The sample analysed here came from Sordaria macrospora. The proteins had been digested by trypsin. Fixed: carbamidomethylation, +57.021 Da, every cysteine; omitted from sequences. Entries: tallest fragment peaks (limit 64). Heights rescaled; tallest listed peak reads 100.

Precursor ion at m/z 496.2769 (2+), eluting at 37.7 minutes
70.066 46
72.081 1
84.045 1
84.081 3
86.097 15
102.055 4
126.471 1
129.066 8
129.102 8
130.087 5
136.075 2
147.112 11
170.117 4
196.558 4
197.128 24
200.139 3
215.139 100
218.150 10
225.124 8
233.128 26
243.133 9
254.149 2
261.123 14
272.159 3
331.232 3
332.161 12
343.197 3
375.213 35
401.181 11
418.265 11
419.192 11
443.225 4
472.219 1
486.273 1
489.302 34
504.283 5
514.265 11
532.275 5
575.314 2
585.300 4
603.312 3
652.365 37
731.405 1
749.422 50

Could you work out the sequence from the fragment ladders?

A neutral mass of 990.539 Da follows from the precursor at m/z 496.2769 with charge 2+.

y ions, from the C-terminus, starting at water plus a proton (19.018):
y1 147.112: +128.094 = K
y2 218.150: +71.038 = A
y3 331.232: +113.082 = L/I
y4 418.265: +87.033 = S
y5 489.302: +71.037 = A
y6 652.365: +163.063 = Y
y7 749.422: +97.057 = P
End of the y ladder to MH+: 242.12 = perhaps E + L/I, or K + N (order unknown)

Result: <gap 242.12>PYASLAK, incomplete where a mass is shown. Any L could be I.

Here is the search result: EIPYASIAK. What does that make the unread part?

The gap of 242.12 is EI, calculated 242.127.
Whole peptide: calculated 990.539 Da, measured 990.539.

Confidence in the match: near certain, 99%
Fragment matches: 215.139 [a2] | 749.422 [y7] | 70.066 [Imm-P] | 652.365 [y6] | 375.213 [y7^2] | 489.302 [y5] | 233.128 [internal PY-28] | 86.097 [Imm-L/I] | 261.123 [internal PY] | 332.161 [internal PYA] | 147.112 [y1] | 418.265 [y4] | 419.192 [internal PYAS] | 218.150 [y2] | 243.133 [b2] | 129.102 [y1-18] | 225.124 [b2-18] | 532.275 [internal PYASI] | 130.087 [y1-17] | 102.055 [a1] | 331.232 [y3] | 272.159 [internal ASI] | 84.081 [Imm-K-17] | 200.139 [y2-18] | 343.197 [internal ASIA] | 603.312 [internal PYASIA] | 254.149 [internal ASI-18] | 136.075 [Imm-Y] | 731.405 [y7-18] | 84.045 [Imm-E-18]